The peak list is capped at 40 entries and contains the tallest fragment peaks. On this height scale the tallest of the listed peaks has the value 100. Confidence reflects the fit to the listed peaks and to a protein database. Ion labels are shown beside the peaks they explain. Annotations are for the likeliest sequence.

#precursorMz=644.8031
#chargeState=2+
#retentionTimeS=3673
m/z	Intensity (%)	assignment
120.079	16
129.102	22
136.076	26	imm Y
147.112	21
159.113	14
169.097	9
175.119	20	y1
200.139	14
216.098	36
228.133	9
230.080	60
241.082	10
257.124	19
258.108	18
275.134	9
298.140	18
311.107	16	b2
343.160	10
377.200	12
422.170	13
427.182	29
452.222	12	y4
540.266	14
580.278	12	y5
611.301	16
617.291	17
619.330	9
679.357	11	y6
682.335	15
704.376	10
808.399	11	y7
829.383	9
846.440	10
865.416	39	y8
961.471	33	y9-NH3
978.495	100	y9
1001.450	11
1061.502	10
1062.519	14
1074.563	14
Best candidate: YM(ox)LGEVQYGGR
Conf.: 99%
Calculated mass: 1287.5918 Da
Precursor mass error: -0.1 ppm
Matched intensity: 37%

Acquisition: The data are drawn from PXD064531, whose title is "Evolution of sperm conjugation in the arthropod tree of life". Sample details: organism: Cuerna striata; material: spermatostyles (pooled from several males); extract: SDS-PAGE gel slice, in-gel tryptic digest; fraction: gel slice 3. Protease used: trypsin. Data were collected on Orbitrap Fusion Lumos.